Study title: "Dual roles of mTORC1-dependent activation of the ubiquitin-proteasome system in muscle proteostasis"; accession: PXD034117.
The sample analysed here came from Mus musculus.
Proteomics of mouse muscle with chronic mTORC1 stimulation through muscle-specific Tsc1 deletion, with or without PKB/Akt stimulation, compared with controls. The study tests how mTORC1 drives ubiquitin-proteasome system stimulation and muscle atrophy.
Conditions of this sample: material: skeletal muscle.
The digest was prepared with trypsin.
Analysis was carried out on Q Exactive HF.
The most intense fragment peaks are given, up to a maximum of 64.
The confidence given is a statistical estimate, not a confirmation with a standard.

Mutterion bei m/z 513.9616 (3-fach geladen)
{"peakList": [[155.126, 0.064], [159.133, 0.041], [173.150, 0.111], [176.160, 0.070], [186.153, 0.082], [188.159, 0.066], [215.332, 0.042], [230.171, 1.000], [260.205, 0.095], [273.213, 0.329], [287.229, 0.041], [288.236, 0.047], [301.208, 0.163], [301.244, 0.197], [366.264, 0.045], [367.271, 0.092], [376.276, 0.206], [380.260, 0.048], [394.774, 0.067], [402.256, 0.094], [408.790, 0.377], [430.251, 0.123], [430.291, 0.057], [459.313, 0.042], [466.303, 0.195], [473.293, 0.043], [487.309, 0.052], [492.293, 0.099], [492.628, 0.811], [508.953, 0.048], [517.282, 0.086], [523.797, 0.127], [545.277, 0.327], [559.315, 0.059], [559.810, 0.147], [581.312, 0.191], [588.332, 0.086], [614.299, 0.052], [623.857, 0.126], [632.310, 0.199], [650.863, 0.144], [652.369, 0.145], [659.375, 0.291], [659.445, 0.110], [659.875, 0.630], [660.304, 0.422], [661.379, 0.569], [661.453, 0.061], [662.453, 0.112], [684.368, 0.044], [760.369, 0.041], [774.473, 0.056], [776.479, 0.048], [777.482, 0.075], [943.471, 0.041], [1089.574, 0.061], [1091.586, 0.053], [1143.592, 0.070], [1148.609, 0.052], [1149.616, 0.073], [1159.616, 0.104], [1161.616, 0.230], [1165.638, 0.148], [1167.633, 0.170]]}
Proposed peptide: [+229.1629]-AEDDM[+15.9949]K[+229.1629]K[+229.1629]
Reliability: very high
Next best: none found
Monoisotopic mass: 1538.8583 Da
Precursor error: +3.0 ppm
Matched intensity: 39%
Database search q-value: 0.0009
From protein: Troponin T, fast skeletal muscle (Tnnt3, Q9QZ47)
Location: 151-157
Species: Mus musculus
Observed mass: 1538.863 Da
Residues whose order the peaks leave open: none
Labelled peaks: tag ion (230.171) | parent-CH4SO^3 (492.628) | b4 (660.304) | a1 (273.213) | b3 (545.277) | y1 (376.276) | a4 (632.310) | b1 (301.208) | b2 (430.251) | a2 (402.256) | y2^2 (367.271) | a3 (517.282)